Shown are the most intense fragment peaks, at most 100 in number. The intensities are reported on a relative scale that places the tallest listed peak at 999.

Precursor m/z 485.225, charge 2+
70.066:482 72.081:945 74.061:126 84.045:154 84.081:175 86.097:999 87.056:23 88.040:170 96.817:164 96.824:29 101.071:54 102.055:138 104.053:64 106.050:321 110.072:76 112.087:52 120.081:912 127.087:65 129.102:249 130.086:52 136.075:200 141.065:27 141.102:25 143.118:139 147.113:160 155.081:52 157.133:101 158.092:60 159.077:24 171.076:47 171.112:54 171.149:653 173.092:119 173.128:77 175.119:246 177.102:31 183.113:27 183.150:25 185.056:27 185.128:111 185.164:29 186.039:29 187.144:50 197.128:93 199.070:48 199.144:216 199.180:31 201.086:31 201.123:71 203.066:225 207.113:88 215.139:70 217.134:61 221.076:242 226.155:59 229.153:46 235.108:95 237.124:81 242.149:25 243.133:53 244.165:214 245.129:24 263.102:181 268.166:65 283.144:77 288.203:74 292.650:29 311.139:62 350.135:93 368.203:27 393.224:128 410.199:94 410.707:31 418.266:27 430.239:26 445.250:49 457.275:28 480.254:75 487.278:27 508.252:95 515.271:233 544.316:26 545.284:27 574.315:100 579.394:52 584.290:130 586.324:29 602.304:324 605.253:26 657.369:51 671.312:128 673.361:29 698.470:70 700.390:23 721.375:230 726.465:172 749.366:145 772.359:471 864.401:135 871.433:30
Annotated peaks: 106.05 -> y1, 221.08 -> y2, 368.20 -> b3, 515.27 -> b4, 602.30 -> b5, 749.37 -> b6, 864.40 -> b7, 88.04 -> y1-H2O, 203.07 -> y2-H2O, 350.14 -> y3-H2O, 584.29 -> b5-H2O, 292.65 -> b5-H2O(2+), 487.28 -> a4, 721.38 -> a6, 70.07 -> P immonium, 112.09 -> R-NH3 immonium, 120.08 -> F immonium
Likeliest peptide: [Carbamidomethyl]-RPGFSFDS, 45%
Observed mass: 968.435 Da

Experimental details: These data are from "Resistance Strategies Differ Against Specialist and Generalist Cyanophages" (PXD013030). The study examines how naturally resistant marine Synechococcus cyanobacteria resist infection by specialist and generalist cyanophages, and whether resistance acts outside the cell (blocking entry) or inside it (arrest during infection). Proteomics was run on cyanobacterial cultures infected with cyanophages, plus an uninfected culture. Recorded for this sample: organism: Synechococcus; treatment: cyanophage infection. Enzyme: trypsin. Measured on Q Exactive (HCD).